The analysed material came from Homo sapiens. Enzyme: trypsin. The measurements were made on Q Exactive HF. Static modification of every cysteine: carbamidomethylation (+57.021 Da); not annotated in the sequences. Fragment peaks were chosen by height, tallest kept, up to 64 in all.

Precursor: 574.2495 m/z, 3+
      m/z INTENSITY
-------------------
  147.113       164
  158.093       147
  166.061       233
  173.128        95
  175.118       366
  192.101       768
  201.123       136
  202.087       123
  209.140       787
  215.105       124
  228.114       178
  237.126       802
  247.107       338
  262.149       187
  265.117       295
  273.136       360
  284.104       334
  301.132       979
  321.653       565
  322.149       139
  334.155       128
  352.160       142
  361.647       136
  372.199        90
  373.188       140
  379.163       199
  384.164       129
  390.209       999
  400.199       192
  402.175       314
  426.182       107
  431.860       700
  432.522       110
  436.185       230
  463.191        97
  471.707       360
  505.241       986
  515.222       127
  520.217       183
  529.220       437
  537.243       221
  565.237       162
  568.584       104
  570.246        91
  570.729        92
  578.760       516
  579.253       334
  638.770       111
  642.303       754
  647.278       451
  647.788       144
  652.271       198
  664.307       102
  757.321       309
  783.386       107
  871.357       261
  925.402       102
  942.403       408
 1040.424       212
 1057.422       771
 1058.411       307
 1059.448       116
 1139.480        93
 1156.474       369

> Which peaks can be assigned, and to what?
175.118 y1 +R; 262.149 y2 +S; 390.209 y3 +Q; 505.241 y4 +D; 642.303 y5 +H; 321.653 y5^2+; 757.321 y6 +D; 379.163 y6^2+; 871.357 y7 +N; 436.185 y7^2+; 942.403 y8 +A; 471.707 y8^2+; 1057.422 y9 +D; 529.220 y9^2+; 578.760 y10^2+ +V; 647.278 y11^2+ +H; 265.117 b2 +YT; 565.237 b4 +YH; 664.307 b5 +V; 158.093 y1-NH3; 372.199 y3-H2O; 373.188 y3-NH3; 463.191 y8-NH3^2+; 520.217 y9-H2O^2+; 1139.480 y10-NH3; 570.246 y10-NH3^2+; 638.770 y11-NH3^2+; 247.107 b2-H2O; 237.126 a2; 537.243 a4; 568.584 precursor-NH3^3+; 352.160 HVD internal; 384.164 TYH-H2O internal; 400.199 YHV internal; 402.175 TYH internal; 515.222 YHVD internal

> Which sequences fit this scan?
YTYHVDANDHDQSR
Estimated confidence: 0.99

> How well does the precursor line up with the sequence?
We calculate m/z 574.2485, so the error is +1.7 ppm.

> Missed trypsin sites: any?
No, none.